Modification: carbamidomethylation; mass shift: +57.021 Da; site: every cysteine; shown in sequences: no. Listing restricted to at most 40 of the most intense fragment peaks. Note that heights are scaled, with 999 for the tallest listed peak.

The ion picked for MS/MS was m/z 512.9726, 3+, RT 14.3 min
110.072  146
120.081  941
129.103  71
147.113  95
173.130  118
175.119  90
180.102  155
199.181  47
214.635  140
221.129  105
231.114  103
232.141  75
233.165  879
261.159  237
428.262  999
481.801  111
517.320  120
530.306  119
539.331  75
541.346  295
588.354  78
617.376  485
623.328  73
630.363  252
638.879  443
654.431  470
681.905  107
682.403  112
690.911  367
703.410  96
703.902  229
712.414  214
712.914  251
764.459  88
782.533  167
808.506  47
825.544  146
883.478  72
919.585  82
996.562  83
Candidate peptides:
* [Carbamyl]-IFTVNHKLLPVGR (0.99)
PTMs: carbamylation on the N-terminus
Calculated mass: 1535.8936 Da
Precursor mass error: +1.5 ppm
Matched intensity: 55%
From protein: Complement C3 (C3, P01024)
Order not shown by the fragments: T3-V4, P10-V11
Annotated peaks:
110.072  146 (imm H)
120.081  941 (imm F)
129.103  71 (a1)
147.113  95 (n/a)
173.130  118 (n/a)
175.119  90 (y1)
180.102  155 (n/a)
199.181  47 (n/a)
214.635  140 (y4++)
221.129  105 (n/a)
231.114  103 (n/a)
232.141  75 (y2)
233.165  879 (n/a)
261.159  237 (n/a)
428.262  999 (y4)
481.801  111 (n/a)
517.320  120 (y9++)
530.306  119 (n/a)
539.331  75 (n/a)
541.346  295 (y5)
588.354  78 (n/a)
617.376  485 (y11++)
623.328  73 (n/a)
630.363  252 (n/a)
638.879  443 (n/a)
654.431  470 (y6)
681.905  107 (b12++)
682.403  112 (y12-NH3++)
690.911  367 (y12++)
703.410  96 (n/a)
703.902  229 (n/a)
712.414  214 (n/a)
712.914  251 (n/a)
764.459  88 (n/a)
782.533  167 (y7)
808.506  47 (n/a)
825.544  146 (n/a)
883.478  72 (b7)
919.585  82 (y8)
996.562  83 (b8)

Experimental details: Material from Homo sapiens was analysed. Digest: trypsin. The method of fragmentation was HCD.